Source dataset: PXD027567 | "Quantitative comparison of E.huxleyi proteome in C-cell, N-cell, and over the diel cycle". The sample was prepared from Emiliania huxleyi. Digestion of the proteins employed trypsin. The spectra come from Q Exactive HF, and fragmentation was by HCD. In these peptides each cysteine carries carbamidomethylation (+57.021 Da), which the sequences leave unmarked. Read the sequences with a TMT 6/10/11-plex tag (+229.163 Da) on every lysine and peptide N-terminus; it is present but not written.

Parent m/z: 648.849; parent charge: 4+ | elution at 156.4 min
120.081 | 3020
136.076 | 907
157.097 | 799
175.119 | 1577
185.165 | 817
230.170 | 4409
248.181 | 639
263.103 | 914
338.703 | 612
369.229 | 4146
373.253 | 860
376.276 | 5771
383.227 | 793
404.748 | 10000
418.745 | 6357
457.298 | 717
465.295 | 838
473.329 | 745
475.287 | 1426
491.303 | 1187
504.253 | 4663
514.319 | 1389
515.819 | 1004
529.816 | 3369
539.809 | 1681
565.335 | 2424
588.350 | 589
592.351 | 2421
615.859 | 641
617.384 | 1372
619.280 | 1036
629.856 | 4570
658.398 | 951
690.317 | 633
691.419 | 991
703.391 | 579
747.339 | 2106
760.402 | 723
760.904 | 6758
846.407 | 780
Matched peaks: 120.081 = immonium F, 175.119 = y1, 230.170 = tag ion, 373.253 = b3++, 465.295 = b5++, 504.253 = y5, 529.816 = b6++, 565.335 = b7++, 619.280 = y6, 629.856 = b8++, 690.317 = y7, 703.391 = b9++, 747.339 = y8, 760.904 = b10++, 846.407 = y9
Best hit: KGTPSEAEFDIIVGADGANSR
P(correct): 0.99
Theoretical neutral mass: 2591.3597 Da; Intensity explained: 44%; Neutral mass: 2591.367 Da